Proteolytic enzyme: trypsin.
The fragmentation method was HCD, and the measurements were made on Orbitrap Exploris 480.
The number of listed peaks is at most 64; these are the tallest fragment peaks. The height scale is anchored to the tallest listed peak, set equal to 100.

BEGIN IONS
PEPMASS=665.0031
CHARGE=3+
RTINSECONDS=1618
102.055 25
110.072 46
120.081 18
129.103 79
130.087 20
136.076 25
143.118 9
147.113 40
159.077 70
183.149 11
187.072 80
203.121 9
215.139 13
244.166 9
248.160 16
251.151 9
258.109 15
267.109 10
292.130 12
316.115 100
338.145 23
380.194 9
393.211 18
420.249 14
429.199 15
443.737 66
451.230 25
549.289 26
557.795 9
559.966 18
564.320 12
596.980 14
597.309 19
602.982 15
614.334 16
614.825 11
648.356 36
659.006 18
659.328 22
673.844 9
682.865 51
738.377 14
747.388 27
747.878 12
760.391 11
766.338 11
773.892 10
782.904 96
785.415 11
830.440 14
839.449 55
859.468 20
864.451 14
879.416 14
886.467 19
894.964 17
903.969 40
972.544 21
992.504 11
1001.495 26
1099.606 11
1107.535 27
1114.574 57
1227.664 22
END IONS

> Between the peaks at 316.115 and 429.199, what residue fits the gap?
The gap comes to 113.084. The residue that fits is leucine or isoleucine (L/I), residue mass 113.084.

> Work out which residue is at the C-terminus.
Lysine (K)

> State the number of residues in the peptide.
Peptide length = 18 residues.

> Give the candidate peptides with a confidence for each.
{"DAEIAEHILDTHVETATK": "near certain, 99%"}

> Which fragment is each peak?
Imm-E = 102.06, Imm-H = 110.07, y1-H2O = 129.10, y1-NH3 = 130.09, y1 = 147.11, a2 = 159.08, b2 = 187.07, y2 = 248.16, internal HI = 251.15, internal EH = 267.11, b3 = 316.12, internal AEH = 338.15, internal EHI = 380.19, y7++ = 393.21, y4 = 420.25, b4 = 429.20, y8++ = 443.74, internal IAEH = 451.23, y5 = 549.29, y10++ = 557.80, y15+++ = 559.97, y16+++ = 602.98, y11++ = 614.33, y6 = 648.36, prec-H2O+++ = 659.01, prec-NH3+++ = 659.33, y12++ = 682.87, y13-H2O++ = 738.38, y13++ = 747.39, b7 = 766.34, y14-H2O++ = 773.89, y14++ = 782.90, y7 = 785.42, y15-H2O++ = 830.44, y15++ = 839.45, b8 = 879.42, y8 = 886.47, y16-H2O++ = 894.96, y16++ = 903.97, b9 = 992.50, y9 = 1001.50, b10 = 1107.54, y10 = 1114.57, y11 = 1227.66